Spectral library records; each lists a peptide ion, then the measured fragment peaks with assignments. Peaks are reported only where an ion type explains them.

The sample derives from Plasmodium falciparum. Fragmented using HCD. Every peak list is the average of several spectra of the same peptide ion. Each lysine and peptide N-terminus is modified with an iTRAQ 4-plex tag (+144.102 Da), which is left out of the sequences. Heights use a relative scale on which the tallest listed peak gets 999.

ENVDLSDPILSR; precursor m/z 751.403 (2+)
145.108 157 tag ion
158.093 39 y1-17
175.119 241 y1
183.150 44 internal PI-28
186.124 21 internal NV-28
201.124 31 internal LS
211.144 56 internal PI
214.118 27 internal NV
229.119 21 internal DL
245.125 30 y2-17
246.158 94 a1
262.151 34 y2
274.153 144 b1
324.229 31 internal PIL
358.210 44 y3-17
360.200 18 a2
375.235 29 y3
388.196 161 b2
459.270 104 a3
487.265 123 b3
567.364 31 y5-18
568.349 35 y5-17
585.373 999 y5
602.292 268 b4
715.376 58 b5
784.397 19 b6-18
787.432 46 y7
899.427 41 b7-18
900.520 102 y8
917.435 120 b7
1015.546 84 y9
1114.605 21 y10
1228.655 59 y11
ID confidence: 0.99

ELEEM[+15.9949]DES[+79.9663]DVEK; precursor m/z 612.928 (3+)
102.055 271 Imm-E
145.108 192 tag ion
245.078 140 internal DE
246.157 76 a1
274.152 200 b1
291.216 999 y1
387.235 204 b2
388.234 58 b2+i
402.248 516 y2-18
420.259 947 y2
516.280 438 b3
519.328 355 y3
627.312 88 b4-18
634.352 104 y4
645.323 511 b4
703.376 227 y5-98
728.359 123 b5-64
792.364 185 b5
832.418 78 y6-98
843.386 195 b6-64
907.387 203 b6
947.445 97 y7-98
ID confidence: 0.99